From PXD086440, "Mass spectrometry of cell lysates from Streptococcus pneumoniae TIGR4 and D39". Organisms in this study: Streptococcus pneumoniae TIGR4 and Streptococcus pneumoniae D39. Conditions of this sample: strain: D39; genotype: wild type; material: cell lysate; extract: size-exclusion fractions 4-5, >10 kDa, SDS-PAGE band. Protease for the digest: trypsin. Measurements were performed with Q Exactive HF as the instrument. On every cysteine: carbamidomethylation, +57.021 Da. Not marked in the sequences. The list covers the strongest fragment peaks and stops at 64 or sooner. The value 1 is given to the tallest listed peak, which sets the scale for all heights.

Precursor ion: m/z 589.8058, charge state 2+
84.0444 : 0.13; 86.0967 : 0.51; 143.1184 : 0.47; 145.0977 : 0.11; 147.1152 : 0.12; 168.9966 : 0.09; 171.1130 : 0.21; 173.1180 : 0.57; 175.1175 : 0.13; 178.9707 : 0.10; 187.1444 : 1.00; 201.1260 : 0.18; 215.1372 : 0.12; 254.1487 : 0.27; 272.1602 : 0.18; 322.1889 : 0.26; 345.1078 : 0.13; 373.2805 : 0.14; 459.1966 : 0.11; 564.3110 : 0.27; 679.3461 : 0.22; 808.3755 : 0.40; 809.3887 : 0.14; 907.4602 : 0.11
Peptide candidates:
1. GLTVEDIEFR (0.99)
Chemical formula: C52H83N13O18 | Calculated mass: 1177.5979 Da | Mass error: -0.7 ppm | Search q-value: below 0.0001 | Organism: Streptococcus pneumoniae | Neutral mass: 1177.597 Da | Residues whose order the peaks leave open: G1-L2, I7-E8
Marked peaks: [(84.0444, "imm E-18"), (86.0967, "imm L/I"), (143.1184, "a2"), (171.1130, "b2"), (175.1175, "y1"), (187.1444, "internal LT-28"), (215.1372, "internal LT"), (254.1487, "b3-18"), (272.1602, "b3"), (322.1889, "y2"), (564.3110, "y4"), (679.3461, "y5"), (808.3755, "y6"), (907.4602, "y7")]